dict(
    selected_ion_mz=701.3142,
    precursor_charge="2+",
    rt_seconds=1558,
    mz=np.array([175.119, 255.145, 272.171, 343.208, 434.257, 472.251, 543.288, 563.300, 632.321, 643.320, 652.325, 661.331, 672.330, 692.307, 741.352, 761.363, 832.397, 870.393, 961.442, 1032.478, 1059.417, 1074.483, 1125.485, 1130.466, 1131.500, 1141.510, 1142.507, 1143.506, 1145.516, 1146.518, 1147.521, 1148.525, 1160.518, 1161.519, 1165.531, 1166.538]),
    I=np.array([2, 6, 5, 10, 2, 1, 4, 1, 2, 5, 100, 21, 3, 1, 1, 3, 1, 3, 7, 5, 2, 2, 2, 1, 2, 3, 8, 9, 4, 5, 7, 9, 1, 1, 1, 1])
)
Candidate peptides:
#1 (+304.21)-EES(+79.97)EAEAPR [confident, 99%]
Chemical formula: C48[13C]7H90N13[15N]2O25P; Monoisotopic mass: 1400.6145 Da; Explained intensity: 66%; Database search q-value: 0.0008; Precursor neutral mass: 1400.614 Da; Order taken from the database: none
Assigned peaks:
175.119 → y1
255.145 → y2-NH3
272.171 → y2
343.208 → y3
434.257 → b1
472.251 → y4
543.288 → y5
563.300 → b2
632.321 → b3-H3PO4
652.325 → prec-H3PO4++
672.330 → y6
692.307 → prec-H2O++
741.352 → y7-H3PO4
761.363 → b4-H3PO4
832.397 → b5-H3PO4
870.393 → y8-H3PO4
961.442 → b6-H3PO4
1032.478 → b7-H3PO4
1059.417 → b6
1130.466 → b7

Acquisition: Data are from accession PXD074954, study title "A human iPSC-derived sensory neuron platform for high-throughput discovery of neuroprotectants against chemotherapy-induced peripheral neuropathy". The sample was obtained from Homo sapiens. Enzyme used for proteolysis: trypsin. MS/MS on Orbitrap Ascend, fragmentation by HCD.